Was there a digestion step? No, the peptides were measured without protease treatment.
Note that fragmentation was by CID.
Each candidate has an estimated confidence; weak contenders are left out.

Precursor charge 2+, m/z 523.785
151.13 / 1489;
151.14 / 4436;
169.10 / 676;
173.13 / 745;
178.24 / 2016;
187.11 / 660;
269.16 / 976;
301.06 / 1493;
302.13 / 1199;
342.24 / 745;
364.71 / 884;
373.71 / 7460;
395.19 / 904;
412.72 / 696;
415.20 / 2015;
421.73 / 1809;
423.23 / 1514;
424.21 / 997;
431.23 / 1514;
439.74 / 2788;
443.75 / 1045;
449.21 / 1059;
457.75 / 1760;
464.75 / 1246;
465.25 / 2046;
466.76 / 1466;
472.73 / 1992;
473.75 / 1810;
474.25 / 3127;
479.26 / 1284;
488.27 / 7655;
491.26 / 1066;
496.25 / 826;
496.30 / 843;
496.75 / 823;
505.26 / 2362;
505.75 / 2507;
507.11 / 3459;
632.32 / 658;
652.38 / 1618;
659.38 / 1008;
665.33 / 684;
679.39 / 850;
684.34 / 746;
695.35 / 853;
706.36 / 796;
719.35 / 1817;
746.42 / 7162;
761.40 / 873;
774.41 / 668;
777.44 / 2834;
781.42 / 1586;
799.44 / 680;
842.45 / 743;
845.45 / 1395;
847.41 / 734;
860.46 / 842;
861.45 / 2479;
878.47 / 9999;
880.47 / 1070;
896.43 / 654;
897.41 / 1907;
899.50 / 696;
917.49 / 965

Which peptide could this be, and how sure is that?
#1 APPERKYSV (prob. 99%)

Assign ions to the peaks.
652.38 y5, 781.42 y6, 878.47 y7, 439.74 y7²⁺, 488.27 y8²⁺, 169.10 b2, 395.19 b4, 679.39 b6, 842.45 b7, 421.73 b7²⁺, 465.25 b8²⁺, 187.11 y2-H2O, 860.46 y7-H2O, 861.45 y7-NH3, 431.23 y7-NH3²⁺, 479.26 y8-H2O²⁺, 412.72 b7-H2O²⁺, 761.40 int PERKYS

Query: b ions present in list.
b2, b4, b6, b7 and b8.

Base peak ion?
Peak at m/z 878.47, assigned y7: the last 7 residues (PERKYSV), charge 1+.

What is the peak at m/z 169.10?
Ion: b2. m/z: 169.10. Corresponds to the first 2 residues (AP), charge 1+.